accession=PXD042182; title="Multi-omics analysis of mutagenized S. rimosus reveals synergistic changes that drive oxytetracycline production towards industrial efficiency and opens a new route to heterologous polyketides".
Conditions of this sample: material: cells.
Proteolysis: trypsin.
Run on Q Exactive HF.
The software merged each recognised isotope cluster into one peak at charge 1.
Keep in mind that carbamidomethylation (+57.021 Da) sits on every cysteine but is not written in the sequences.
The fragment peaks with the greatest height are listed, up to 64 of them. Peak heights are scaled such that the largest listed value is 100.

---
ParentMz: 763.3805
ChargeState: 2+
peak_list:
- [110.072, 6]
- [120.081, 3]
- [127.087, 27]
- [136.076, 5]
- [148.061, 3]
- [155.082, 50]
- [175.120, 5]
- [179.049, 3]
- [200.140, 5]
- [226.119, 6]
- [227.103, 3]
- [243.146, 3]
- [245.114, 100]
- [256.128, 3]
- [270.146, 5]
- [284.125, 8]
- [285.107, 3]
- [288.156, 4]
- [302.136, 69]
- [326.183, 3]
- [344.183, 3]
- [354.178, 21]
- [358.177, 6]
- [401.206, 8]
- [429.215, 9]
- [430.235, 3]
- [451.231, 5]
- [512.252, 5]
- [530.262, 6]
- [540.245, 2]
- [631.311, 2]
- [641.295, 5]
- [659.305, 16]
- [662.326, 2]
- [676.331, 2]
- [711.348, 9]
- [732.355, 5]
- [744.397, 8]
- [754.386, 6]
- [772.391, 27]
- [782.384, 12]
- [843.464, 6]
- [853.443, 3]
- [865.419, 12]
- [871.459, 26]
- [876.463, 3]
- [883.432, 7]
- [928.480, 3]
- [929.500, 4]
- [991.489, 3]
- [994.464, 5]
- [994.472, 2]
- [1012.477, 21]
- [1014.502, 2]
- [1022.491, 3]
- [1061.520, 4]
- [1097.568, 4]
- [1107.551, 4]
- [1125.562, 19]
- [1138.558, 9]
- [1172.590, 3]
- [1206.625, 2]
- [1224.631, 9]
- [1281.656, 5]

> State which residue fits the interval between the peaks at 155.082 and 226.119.
The match is alanine (A): gap 71.037, residue mass 71.037.

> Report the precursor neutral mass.
Using (m/z − 1.00728) × 2, the mass is 1524.746 Da.

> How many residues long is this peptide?
Number of residues: 15.

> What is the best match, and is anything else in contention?
PGAQPPYATELVGPE
P(correct): 0.99

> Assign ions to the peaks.
y1 148.061 | y2 245.114 | y3 302.136 | y4 401.206 | y11 1172.590 | b2 155.082 | b3 226.119 | b4 354.178 | b5 451.231 | b7 711.348 | b8 782.384 | b9 883.432 | b10 1012.477 | b11 1125.562 | b12 1224.631 | b13 1281.656 | y2-H2O 227.103 | y3-H2O 284.125 | b9-H2O 865.419 | b10-H2O 994.464 | b11-H2O 1107.551 | b12-H2O 1206.625 | a2 127.087 | a4 326.183 | a8 754.386 | a11 1097.568 | internal TEL 344.183 | internal PPY 358.177 | internal PPYA 429.215 | internal PPYAT 530.262 | internal PPYATE 659.305 | Imm-Y 136.076

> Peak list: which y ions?
y1, y2, y3, y4 and y11.